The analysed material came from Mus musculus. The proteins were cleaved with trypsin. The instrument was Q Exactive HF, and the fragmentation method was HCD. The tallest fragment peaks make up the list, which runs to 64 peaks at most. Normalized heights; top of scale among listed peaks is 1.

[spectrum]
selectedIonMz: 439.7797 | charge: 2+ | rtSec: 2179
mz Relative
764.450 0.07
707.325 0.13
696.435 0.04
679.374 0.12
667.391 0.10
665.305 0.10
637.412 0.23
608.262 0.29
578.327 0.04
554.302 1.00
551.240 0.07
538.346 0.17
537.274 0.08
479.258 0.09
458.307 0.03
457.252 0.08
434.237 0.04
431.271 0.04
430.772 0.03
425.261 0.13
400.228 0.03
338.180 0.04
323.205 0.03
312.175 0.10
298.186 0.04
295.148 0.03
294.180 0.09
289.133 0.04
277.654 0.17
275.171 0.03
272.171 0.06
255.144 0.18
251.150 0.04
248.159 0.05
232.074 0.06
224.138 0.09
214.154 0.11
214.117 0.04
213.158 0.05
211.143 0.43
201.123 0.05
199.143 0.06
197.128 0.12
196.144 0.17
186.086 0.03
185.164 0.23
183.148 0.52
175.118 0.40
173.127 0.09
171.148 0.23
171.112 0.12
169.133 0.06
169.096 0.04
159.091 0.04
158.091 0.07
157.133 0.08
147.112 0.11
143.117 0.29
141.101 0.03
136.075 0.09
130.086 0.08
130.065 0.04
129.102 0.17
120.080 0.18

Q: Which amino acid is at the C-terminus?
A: Residue: arginine (R).

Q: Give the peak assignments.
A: y1 (175.118), y5 (637.412), y4 (538.346), y3 (425.261), a2 (214.154), y2 (312.175), b2-H2O (224.138), y1-NH3 (158.091), p-NH3(2+) (431.271), y2-NH3 (295.148), p-H2O(2+) (430.772), b3-H2O (323.205)

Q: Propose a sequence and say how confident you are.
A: QLVLLHR
Match probability: 99%
Other candidates: none

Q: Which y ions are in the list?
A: y1, y2, y3, y4 and y5.

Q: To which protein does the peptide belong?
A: Patatin-like phospholipase domain-containing protein 6 (Pnpla6, Q3TRM4), residues 883 to 889.

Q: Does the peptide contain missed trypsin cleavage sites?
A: It has none.